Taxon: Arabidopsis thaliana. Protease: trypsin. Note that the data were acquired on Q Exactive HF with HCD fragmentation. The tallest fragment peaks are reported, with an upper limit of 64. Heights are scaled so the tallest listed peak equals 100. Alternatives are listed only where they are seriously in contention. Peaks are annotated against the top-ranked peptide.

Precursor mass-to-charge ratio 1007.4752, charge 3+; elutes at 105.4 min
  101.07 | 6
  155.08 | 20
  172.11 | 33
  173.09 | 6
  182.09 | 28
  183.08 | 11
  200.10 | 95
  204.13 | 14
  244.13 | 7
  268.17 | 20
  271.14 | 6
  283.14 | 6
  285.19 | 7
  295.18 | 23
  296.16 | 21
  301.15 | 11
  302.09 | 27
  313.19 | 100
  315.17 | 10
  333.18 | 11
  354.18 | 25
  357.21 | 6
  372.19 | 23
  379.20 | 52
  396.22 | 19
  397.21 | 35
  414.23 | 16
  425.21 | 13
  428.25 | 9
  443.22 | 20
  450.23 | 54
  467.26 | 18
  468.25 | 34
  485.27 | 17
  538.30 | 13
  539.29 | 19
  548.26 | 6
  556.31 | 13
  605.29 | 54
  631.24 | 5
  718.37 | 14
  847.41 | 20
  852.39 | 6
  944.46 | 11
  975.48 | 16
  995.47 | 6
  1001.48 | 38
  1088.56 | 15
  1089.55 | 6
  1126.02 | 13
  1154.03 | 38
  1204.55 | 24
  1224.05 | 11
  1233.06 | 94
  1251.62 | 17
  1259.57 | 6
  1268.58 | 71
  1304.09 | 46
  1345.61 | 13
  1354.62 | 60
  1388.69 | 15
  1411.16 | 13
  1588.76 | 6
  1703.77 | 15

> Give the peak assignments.
204.13 (y2 +GK); 333.18 (y3 +E); 548.26 (y5 +SQ); 605.29 (y6 +G); 718.37 (y7 +I); 847.41 (y8 +E); 975.48 (y9 +Q); 1088.56 (y10 +L); 1251.62 (y11 +Y); 1388.69 (y12 +H); 1588.76 (y14 +AE); 1703.77 (y15 +D); 852.39 (y15(2+)); 944.46 (y17(2+) +AL); 1154.03 (y21(2+)); 1233.06 (y23(2+) +GT); 1268.58 (y24(2+) +A); 1304.09 (y25(2+) +A); 1354.62 (y26(2+) +T); 1411.16 (y27(2+) +I); 200.10 (b2 +QA); 313.19 (b3 +I); 414.23 (b4 +T); 485.27 (b5 +A); 556.31 (b6 +A); 1204.55 (b13); 315.17 (y3-H2O); 443.22 (y4-H2O); 1224.05 (y23-H2O(2+)); 1259.57 (y24-H2O(2+)); 1345.61 (y26-H2O(2+)); 182.09 (b2-H2O); 183.08 (b2-NH3); 295.18 (b3-H2O); 296.16 (b3-NH3); 396.22 (b4-H2O); 397.21 (b4-NH3); 467.26 (b5-H2O); 468.25 (b5-NH3); 538.30 (b6-H2O); 539.29 (b6-NH3); 101.07 (a1); 172.11 (a2); 285.19 (a3); 1001.48 (p-H2O(3+)); 155.08 (TA-H2O internal); 173.09 (TA internal); 244.13 (TAA internal); 301.15 (TAAG internal); 357.21 (AITA internal)

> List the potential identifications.
QAITAAGTGC(+57.02)MAALDAEHYLQEIGSQEGK
How sure: 0.99
Could also be: nothing close

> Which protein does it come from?
Thioredoxin reductase 2 (NTR2, Q39242), residues 353 to 381; number of other genes with the same peptide: 2.

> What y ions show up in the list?
y2, y3, y5, y6, y7, y8, y9, y10, y11, y12, y14, y15, y17, y21, y23, y24, y25, y26 and y27.